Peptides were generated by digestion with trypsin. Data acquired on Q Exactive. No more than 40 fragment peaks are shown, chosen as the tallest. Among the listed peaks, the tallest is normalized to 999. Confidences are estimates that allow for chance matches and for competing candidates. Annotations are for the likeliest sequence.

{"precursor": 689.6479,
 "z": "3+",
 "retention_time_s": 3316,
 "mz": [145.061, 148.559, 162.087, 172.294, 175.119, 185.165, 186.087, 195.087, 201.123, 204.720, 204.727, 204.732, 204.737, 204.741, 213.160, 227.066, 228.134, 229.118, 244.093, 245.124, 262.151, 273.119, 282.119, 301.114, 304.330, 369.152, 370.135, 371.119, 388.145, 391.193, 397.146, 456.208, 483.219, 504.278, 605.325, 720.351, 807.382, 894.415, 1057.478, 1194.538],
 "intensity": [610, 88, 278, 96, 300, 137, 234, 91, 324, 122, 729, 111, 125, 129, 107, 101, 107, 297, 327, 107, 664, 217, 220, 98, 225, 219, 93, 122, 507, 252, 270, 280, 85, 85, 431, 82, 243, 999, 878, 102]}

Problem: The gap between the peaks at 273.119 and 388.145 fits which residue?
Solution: gap=115.026; residue=aspartate (D); residue mass=115.027

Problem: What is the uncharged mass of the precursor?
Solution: Mass (neutral) 2065.922 Da, computed as (m/z − 1.00728) × 3.

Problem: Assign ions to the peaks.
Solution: 175.119 = y1, 262.151 = y2, 391.193 = y3, 504.278 = y4, 605.325 = y5, 720.351 = y6, 807.382 = y7, 894.415 = y8, 1057.478 = y9, 1194.538 = y10, 145.061 = b2, 273.119 = b3, 388.145 = b4, 370.135 = b4-18, 371.119 = b4-17, 483.219 = b5-18, 245.124 = a3, 186.087 = internal-GQ, 195.087 = internal-GH, 201.123 = internal-DL-28, 229.118 = internal-DL, 244.093 = internal-QD, 282.119 = internal-SGH, 301.114 = internal-GQD, 397.146 = internal-DSGH

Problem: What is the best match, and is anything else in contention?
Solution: SGQDLLDSGHYSSDTIESR
Probability correct: 99%
Close rivals: n/a

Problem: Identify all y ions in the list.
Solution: y1, y2, y3, y4, y5, y6, y7, y8, y9 and y10.

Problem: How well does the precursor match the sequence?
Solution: The error is +1.5 ppm, given a calculated m/z of 689.6469.